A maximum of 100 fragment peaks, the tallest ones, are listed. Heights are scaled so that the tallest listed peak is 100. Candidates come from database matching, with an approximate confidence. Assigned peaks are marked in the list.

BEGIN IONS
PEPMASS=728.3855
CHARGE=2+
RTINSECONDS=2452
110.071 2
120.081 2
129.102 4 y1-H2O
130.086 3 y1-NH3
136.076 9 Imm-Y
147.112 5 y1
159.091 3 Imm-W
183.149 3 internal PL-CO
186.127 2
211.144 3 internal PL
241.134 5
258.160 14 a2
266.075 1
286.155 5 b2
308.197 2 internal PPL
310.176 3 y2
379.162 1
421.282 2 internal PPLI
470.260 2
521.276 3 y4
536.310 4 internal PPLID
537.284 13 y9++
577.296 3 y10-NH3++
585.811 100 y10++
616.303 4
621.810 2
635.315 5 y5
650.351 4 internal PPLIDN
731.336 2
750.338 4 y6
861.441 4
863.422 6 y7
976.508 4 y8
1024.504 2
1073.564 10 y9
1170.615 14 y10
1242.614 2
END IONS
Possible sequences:
- WVPPLIDNPNYK - confident, 99%
Formula: C70H102N16O18 | Mass error: +0.4 ppm | Matched intensity: 87% | Bonds covered: 9 of 11 | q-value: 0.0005 | Residues the ladder does not order: W1-V2, P9-N10

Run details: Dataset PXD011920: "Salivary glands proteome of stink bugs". Conditions of this sample: material: salivary glands (mature females); extract: soluble protein, trypsin digest. The proteins underwent trypsin digestion. Spectra were acquired on Q Exactive Plus.